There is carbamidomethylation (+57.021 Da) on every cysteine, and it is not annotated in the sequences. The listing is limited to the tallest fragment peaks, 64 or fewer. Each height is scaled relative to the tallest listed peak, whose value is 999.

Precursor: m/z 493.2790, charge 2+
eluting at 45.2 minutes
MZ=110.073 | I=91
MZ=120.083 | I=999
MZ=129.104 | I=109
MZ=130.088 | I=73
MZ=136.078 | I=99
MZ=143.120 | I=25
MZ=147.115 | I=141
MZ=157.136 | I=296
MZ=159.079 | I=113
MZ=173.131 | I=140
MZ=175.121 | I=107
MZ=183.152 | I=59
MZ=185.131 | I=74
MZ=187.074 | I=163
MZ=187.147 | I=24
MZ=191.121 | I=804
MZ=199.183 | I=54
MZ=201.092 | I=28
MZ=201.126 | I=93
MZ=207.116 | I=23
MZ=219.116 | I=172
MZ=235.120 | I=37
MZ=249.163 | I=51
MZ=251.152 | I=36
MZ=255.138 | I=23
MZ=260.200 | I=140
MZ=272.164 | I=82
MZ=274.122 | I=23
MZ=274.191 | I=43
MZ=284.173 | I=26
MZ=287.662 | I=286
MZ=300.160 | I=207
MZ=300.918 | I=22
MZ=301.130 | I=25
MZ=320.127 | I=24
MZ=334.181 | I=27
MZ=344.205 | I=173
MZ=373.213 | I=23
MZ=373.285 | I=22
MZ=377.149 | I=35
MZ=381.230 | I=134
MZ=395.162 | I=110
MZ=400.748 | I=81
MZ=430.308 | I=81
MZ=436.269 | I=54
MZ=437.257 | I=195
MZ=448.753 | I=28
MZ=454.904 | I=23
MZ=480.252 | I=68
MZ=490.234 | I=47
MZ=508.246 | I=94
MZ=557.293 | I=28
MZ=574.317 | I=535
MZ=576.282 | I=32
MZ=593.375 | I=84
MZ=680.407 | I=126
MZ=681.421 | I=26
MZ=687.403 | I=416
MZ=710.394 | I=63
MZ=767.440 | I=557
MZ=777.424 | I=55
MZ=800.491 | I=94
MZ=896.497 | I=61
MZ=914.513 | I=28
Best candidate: AFSSYGIIK
ID confidence: 99%
Modifications: none
Elemental formula: C47H72N10O13
Mass error: +15.6 ppm
Matched intensity: 46%
Backbone bonds with an ion: 8 of 8
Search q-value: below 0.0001
Protein match: DUF1310 domain-containing protein (MX635_00210, A0AAW8R7F6)
Residues: 56-64
Protein's organism: Carnobacterium divergens
Residues whose order the peaks leave open: none
Identified fragments:
F immonium	120.083
y1-H2O	129.104
y1-NH3	130.088
Y immonium	136.078
y1	147.115
a2	191.121
b2	219.116
y2	260.200
int(YGI)	334.181
y3	373.285
int(SSYG)	395.162
y4	430.308
y8-H2O^2+	448.753
y5	593.375
y6	680.407
y7	767.440
y8-H2O	896.497
y8	914.513

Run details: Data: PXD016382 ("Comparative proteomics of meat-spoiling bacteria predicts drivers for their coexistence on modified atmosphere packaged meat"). The sample: material: bacterial cells; medium: meat simulation medium; time: exponential growth phase. Digestion was done with trypsin. The peptide ions were fragmented by HCD; the mass spectrometer was Q Exactive HF-X.